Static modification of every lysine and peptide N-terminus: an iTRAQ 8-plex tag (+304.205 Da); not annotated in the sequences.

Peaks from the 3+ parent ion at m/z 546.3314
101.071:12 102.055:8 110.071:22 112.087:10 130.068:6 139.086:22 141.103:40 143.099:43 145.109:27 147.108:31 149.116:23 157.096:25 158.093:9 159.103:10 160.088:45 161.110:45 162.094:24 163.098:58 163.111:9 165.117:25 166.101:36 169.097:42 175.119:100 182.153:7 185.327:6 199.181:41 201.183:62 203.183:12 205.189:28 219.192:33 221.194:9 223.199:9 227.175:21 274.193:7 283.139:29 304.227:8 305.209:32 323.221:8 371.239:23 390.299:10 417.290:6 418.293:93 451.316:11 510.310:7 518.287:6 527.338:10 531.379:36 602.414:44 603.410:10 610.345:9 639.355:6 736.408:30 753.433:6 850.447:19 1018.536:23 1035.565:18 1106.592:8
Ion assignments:
mz,ion
102.055,imm. E
112.087,imm. R-NH3
158.093,y1-NH3
175.119,y1
283.139,PAN internal
305.209,intact tag
371.239,y3
390.299,a1
418.293,b1
510.310,y4-NH3
518.287,y9 2+
527.338,y4
531.379,b2
602.414,b3
610.345,y11 2+
639.355,y5-NH3
736.408,y6-NH3
753.433,y6
850.447,y7-NH3
1018.536,y9-NH3
1035.565,y9
1106.592,y10
Top candidate: IIAPANPERPVR
Chance of being right: 99%
Calculated monoisotopic mass: 1635.9727 Da
Precursor error: -0.2 ppm
Matched intensity: 39%
Bond coverage: 7 of 11

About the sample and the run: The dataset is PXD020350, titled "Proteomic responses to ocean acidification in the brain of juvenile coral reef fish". Taxon: Acanthochromis polyacanthus. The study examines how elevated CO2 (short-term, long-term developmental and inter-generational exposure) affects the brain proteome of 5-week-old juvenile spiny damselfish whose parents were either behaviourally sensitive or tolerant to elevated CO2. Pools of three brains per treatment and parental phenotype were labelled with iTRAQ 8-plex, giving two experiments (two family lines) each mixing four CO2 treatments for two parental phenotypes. Recorded for this sample: material: whole brain; time: juvenile, 5 weeks old; extract: protein, tryptic peptides, SCX fractionated; mixed channels: control and elevated CO2 (short-term, long-term, inter-generational) for sensitive and tolerant parental phenotypes. The enzyme used for digestion was trypsin. MS used: Q Exactive HF.